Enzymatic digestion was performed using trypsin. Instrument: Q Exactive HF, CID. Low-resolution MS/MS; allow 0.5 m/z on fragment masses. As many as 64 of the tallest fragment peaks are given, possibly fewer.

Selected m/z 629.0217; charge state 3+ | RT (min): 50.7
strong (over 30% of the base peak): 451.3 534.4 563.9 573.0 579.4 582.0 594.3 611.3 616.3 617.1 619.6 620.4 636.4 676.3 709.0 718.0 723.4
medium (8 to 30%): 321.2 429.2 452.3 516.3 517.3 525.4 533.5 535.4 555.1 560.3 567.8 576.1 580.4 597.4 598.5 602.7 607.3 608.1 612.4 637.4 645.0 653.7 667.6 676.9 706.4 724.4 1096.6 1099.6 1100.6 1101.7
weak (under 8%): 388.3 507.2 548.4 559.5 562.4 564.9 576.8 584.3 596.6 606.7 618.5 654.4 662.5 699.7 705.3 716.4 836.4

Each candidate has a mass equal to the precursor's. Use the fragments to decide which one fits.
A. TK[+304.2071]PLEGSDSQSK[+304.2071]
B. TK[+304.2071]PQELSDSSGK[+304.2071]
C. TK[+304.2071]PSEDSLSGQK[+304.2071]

C, namely TK[+304.2071]PSEDSLSGQK[+304.2071]. The counts of b and y ions that match are 5 for A, 6 for B and 12 for C.

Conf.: 99%
Explained peaks: 451.3: y1; 579.4: y2; 636.4: y3; 723.4: y4; 836.4: y5; 584.3: y8++; 676.3: y10++; 534.4: b2; 525.4: b7++; 582.0: b8++; 653.7: b10++; 718.0: b11++; 562.4: y2-NH3; 705.3: y4-H2O; 706.4: y4-NH3; 573.0: b8-H2O++; 616.3: b9-H2O++; 645.0: b10-H2O++; 709.0: b11-H2O++; 516.3: b2-H2O or b7-H2O++; 452.3: y1 isotope; 535.4: b2 isotope; 580.4: y2 isotope; 637.4: y3 isotope; 724.4: y4 isotope